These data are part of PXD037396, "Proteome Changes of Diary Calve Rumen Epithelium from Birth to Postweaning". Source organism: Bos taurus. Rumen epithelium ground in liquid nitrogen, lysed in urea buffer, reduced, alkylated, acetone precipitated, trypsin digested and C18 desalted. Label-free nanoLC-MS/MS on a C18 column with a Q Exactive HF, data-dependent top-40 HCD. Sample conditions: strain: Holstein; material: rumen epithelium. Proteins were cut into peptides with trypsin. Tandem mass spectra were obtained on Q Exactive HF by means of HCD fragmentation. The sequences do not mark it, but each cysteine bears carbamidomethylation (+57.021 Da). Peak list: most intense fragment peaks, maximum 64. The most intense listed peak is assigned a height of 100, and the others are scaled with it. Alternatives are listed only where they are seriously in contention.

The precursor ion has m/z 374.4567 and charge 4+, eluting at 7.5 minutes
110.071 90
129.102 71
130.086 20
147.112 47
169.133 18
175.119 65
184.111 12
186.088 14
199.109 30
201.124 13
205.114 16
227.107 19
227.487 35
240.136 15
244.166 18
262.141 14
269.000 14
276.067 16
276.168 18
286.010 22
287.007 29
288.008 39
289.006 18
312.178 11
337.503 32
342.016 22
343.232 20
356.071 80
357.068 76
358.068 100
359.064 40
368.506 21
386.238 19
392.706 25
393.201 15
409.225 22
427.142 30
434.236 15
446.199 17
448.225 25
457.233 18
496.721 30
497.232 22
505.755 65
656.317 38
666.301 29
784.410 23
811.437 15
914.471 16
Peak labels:
m/z 110.071: immonium H
m/z 175.119: y1
m/z 262.141: y6^3
m/z 276.168: y2
m/z 337.503: y8^3
m/z 386.238: b4
m/z 392.706: y6^2
m/z 448.225: y7-H2O^2
m/z 457.233: y7^2
m/z 497.232: y8-NH3^2
m/z 505.755: y8^2
m/z 656.317: y5
m/z 784.410: y6
Ranking:
1. KISGVPEKENHTR (0.99)
Mods: none
Molecular formula: C63H107N21O21
Calculated monoisotopic mass: 1493.7950 Da
Precursor error: +1.8 ppm
Matched intensity: 31%
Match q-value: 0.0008
Residues the ladder does not order: K1-G4, E9-H11